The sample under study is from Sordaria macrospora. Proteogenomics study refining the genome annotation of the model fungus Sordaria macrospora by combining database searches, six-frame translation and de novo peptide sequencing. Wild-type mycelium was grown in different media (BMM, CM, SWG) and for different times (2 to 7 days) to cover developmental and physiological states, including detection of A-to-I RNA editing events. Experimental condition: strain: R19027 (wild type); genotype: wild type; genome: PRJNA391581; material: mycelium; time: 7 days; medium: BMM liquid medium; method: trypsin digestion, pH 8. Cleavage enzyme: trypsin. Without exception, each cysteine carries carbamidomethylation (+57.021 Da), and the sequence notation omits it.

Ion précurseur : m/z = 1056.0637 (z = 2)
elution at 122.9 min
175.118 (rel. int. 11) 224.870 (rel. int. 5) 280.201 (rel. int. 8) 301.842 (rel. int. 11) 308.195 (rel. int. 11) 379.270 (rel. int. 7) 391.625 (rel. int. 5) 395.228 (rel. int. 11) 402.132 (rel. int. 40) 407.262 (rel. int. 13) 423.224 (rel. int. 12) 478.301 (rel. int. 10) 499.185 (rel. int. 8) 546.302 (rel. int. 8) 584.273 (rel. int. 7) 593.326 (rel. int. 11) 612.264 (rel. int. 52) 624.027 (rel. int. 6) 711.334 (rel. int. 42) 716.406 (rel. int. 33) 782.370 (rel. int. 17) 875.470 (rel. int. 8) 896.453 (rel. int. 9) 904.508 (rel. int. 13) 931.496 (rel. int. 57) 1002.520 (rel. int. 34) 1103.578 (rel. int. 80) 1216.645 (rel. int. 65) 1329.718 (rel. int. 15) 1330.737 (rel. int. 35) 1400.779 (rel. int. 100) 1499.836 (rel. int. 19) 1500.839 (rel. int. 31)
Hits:
1. [Acetyl]-M[Oxidation]DPPLVALITAGSAGLGAATAR [confident, 99%]
Chemical formula: C91H155N25O30S; Calculated monoisotopic mass: 2110.1092 Da; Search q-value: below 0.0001; From protein: Granaticin polyketide synthase ketoacyl reductase 2 (SMACR_01632, A0A8S9A285); Protein positions: 1-22; Organism: Sordaria macrospora; Measured neutral mass: 2110.113 Da; Stretches of unproven order: M1-P3, G12-A14, G15-L16, G17-A21
What each peak is:
175.118,y1 +R
546.302,y6
716.406,y8 +GL
931.496,y11 +GSA
1002.520,y12 +A
1103.578,y13 +T
1216.645,y14 +I
1329.718,y15 +L
1400.779,y16 +A
1499.836,y17 +V
402.132,b3 +[Acetyl]-M[Oxidation]DP
499.185,b4 +P
612.264,b5 +L
711.334,b6 +V
782.370,b7 +A
584.273,a5
308.195,int. PPL
407.262,int. PPLV
423.224,int. DPPL
478.301,int. PPLVA
1500.839,y17 M+1